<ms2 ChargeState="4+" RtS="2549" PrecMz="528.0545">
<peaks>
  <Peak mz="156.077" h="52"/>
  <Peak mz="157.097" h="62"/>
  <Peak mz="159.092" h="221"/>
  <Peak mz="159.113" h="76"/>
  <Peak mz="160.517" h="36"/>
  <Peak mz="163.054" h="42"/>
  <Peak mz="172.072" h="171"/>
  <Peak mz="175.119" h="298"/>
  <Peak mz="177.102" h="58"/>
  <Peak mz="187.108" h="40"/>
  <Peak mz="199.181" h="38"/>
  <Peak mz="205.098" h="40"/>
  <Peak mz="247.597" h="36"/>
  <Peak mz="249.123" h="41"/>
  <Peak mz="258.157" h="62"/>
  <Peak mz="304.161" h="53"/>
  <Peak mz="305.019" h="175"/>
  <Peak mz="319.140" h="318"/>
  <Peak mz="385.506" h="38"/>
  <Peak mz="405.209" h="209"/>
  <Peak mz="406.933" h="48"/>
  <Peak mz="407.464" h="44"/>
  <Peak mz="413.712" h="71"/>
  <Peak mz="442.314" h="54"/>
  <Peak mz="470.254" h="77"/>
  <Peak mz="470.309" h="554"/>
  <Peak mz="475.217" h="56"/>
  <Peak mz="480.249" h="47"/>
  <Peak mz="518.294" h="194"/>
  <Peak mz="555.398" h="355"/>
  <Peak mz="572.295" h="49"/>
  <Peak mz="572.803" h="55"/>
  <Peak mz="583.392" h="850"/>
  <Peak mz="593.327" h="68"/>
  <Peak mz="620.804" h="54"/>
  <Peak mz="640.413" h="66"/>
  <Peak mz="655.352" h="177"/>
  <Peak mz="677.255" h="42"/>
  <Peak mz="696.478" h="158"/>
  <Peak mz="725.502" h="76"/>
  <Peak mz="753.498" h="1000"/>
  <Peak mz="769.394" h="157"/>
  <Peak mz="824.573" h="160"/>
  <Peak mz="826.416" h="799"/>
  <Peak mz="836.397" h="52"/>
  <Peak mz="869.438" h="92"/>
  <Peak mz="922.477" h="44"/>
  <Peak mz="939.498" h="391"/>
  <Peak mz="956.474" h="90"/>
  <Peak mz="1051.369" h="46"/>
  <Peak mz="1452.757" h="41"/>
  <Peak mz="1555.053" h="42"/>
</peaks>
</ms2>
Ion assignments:
| m/z | ion |
|---|---|
| 175.119 | y1 |
| 304.161 | y2 |
| 405.209 | y3 |
| 518.294 | y4 |
| 655.352 | y5 |
| 769.394 | y6 |
| 826.416 | y7 |
| 413.712 | y7^2 |
| 939.498 | y8 |
| 470.254 | y8^2 |
| 572.295 | y10^2 |
| 258.157 | b2 |
| 470.309 | b4 |
| 583.392 | b5 |
| 696.478 | b6 |
| 753.498 | b7 |
| 922.477 | y8-17 |
| 620.804 | y11-17^2 |
| 442.314 | a4 |
| 555.398 | a5 |
| 725.502 | a7 |
| 157.097 | int GV |
| 172.072 | int NG |
| 177.102 | int GF-28 |
| 205.098 | int GF |
| 319.140 | int NGF |
| 572.803 | y10^2 M+1 |
Putative IDs:
#1 TRVLILGVNGFIGNHLTER [99%]
PTMs: none; Chemical formula: C94H157N29O26; Theoretical neutral mass: 2108.1855 Da; Intensity explained: 79%; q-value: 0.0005; Measured neutral mass: 2108.189 Da; Order taken from the database: T1-R2, V3-L4, V8-N9, G10-F11

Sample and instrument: Digestion of the proteins employed trypsin. Acquired on Q Exactive HF with HCD.